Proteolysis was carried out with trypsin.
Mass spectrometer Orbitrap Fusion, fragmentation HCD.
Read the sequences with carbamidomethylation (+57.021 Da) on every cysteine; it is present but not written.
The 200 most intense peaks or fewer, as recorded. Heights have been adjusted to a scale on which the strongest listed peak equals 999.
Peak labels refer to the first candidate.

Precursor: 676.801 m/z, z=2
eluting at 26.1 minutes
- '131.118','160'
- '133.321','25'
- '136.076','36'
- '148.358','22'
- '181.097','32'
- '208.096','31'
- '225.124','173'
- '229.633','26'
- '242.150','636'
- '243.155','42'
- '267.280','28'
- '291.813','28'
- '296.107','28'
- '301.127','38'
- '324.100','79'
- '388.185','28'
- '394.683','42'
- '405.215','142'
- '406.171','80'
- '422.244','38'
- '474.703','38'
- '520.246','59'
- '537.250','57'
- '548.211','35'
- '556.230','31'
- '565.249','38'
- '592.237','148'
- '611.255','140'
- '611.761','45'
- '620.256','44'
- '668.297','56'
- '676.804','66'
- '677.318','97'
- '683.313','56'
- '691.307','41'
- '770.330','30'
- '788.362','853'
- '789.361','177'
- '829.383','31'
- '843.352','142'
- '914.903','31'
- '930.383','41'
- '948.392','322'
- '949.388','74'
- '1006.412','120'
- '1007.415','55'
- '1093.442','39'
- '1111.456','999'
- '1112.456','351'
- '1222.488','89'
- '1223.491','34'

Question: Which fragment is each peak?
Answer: y3 +HYS at 406.171; y5 +GE at 592.237; y6 +V at 691.307; y7 +P at 788.362; y7++ at 394.683; y8 +C at 948.392; y8++ at 474.703; y9 +Y at 1111.456; y9++ at 556.230; y10++ +Q at 620.256; b2 +LQ at 242.150; b3 +Y at 405.215; b4 +C at 565.249; y8-H2O at 930.383; y9-H2O at 1093.442; y10-NH3 at 1222.488; y10-H2O++ at 611.255; b2-NH3 at 225.124; b3-NH3 at 388.185; a4 at 537.250; p-NH3++ at 668.297; p++ at 676.804; internal YC-CO at 296.107; internal YC at 324.100; internal PVGEHY at 683.313; Imm-Y at 136.076; b2 M+1 at 243.155; y10-H2O++ M+1 at 611.761; y7 M+1 at 789.361; y8 M+1 at 949.388; y9 M+1 at 1112.456; y10-NH3 M+1 at 1223.491

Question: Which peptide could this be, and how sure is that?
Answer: LQYCPVGEHYS
Certainty: 99%
Other contenders: n/a

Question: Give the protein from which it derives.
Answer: Uncharacterized protein (FEAC_26860, A0A0D8FRK7), residues 148 to 158.

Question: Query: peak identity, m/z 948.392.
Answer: The ion at m/z 948.392 is y8, corresponding to the last 8 residues (CPVGEHYS), charge 1+.